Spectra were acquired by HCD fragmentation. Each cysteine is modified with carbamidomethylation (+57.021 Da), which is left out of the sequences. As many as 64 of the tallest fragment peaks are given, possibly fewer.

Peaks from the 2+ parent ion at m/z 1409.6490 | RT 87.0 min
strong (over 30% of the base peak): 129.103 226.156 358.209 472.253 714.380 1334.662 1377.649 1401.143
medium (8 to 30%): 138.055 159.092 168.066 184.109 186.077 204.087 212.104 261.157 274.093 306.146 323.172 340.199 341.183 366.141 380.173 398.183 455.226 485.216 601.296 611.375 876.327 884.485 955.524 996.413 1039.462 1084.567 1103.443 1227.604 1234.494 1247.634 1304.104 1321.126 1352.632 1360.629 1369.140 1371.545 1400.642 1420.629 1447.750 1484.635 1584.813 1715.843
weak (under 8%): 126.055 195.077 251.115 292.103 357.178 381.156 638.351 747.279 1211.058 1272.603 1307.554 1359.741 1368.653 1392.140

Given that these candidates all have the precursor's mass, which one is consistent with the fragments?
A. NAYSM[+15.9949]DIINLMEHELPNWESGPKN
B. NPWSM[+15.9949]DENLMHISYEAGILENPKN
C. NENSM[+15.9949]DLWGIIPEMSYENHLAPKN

Candidate B, NPWSM[+15.9949]DENLMHISYEAGILENPKN. b and y ions matched in the spectrum: 3 for A, 26 for B and 3 for C.

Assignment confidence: 0.99
Peaks accounted for: int. PK = 226.16 | y3+ = 358.21 | y4+ = 472.25 | p-CH4SO++ = 1377.65 | y12+ = 1334.66 | y6+ = 714.38 | p-NH3++ = 1401.14 | y14+ = 1584.81 | Imm-W = 159.09 | y9+ = 955.52 | y2+ = 261.16 | y5+ = 601.30 | y13+ = 1447.75 | b3+ = 398.18 | y3-H2O+ = 340.20 | y8+ = 884.49 | b12+ = 1484.64 | b11+ = 1371.55 | y15+ = 1715.84 | b12-CH4SO+ = 1420.63 | y10+ = 1084.57 | y4-NH3+ = 455.23 | b9+ = 1103.44 | b17++ = 996.41 | b3-H2O+ = 380.17 | y3-NH3+ = 341.18 | y11+ = 1247.63 | b4+ = 485.22 | p-H2O++ = 1400.64 | a2+ = 184.11 | b7+ = 876.33 | y23++ = 1352.63 | b10+ = 1234.49 | b2+ = 212.10 | y22++ = 1304.10 | y21++ = 1211.06 | int. ENL = 357.18 | b11-CH4SO+ = 1307.55 | b2-NH3+ = 195.08 | b3-NH3+ = 381.16 | b6+ = 747.28